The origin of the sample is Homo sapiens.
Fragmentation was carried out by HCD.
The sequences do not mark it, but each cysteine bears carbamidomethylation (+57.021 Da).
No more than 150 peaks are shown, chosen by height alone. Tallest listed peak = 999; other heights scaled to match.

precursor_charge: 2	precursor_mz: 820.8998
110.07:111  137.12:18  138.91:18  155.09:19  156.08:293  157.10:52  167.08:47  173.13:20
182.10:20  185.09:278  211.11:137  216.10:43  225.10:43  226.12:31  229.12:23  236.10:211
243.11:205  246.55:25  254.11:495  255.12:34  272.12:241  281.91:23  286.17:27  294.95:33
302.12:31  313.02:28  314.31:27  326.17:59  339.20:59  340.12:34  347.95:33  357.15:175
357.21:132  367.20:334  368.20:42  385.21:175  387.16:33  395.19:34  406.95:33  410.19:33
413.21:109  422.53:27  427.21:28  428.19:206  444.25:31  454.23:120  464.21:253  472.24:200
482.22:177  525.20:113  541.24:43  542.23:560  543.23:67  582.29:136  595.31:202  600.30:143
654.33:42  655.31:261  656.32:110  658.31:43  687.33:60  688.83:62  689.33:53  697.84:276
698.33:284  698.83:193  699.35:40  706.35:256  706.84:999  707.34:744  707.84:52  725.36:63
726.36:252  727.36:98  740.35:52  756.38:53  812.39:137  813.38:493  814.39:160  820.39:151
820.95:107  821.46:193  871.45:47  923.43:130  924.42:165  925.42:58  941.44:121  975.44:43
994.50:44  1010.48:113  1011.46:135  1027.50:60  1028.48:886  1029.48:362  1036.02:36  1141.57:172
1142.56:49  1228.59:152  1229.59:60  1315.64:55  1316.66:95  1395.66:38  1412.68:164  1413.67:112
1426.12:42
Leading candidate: (ac)-SVPSSLSQSAINANSH
Assignment confidence: 99%
Modified residues: acetylation on the N-terminus
Formula: C67H109N21O27
Theoretical neutral mass: 1639.7802 Da
Intensity explained: 76%
Bond coverage: 15 of 15
Organism: Homo sapiens
Residues whose order the peaks leave open: none
Ions assigned:
706.84,y14++
1028.48,y10+
707.34,y14++ M+1
542.23,y5+
254.11,internal PSS-H2O
813.38,y8+
1029.48,y10+ M+1
156.08,y1+
698.33,y14-NH3++
185.09,internal PS
697.84,y14-H2O++
655.31,y6+
726.36,y7+
272.12,internal PSS
428.19,y4+
243.11,y2+
595.31,b6-H2O+
472.24,internal PSSLS
698.83,y14-NH3++ M+1
482.22,b5-H2O+
357.15,y3+
385.21,a4+
1141.57,y11+
924.42,y9-NH3+
1412.68,y14+
814.39,y8+ M+1
1228.59,y12+
600.30,internal PSSLSQ
211.11,b2-H2O+
812.39,precursor-NH3++
1011.46,y10-NH3+
923.43,y9-H2O+
941.44,y9+
525.20,y5-NH3+
1010.48,y10-H2O+
110.07,H immonium
656.32,y6+ M+1
413.21,b4+
727.36,y7+ M+1
543.23,y5+ M+1
1229.59,y12+ M+1
326.17,b3+
925.42,y9-NH3+ M+1
1315.64,y13+
756.38,y15++
157.10,internal PS-CO
167.08,internal PS-H2O
658.31,y13++
216.10,internal SQ
225.10,y2-H2O+
1395.66,y14-NH3+
255.12,internal PSS-H2O M+1
340.12,y3-NH3+
395.19,b4-H2O+
387.16,internal NANS
229.12,b2+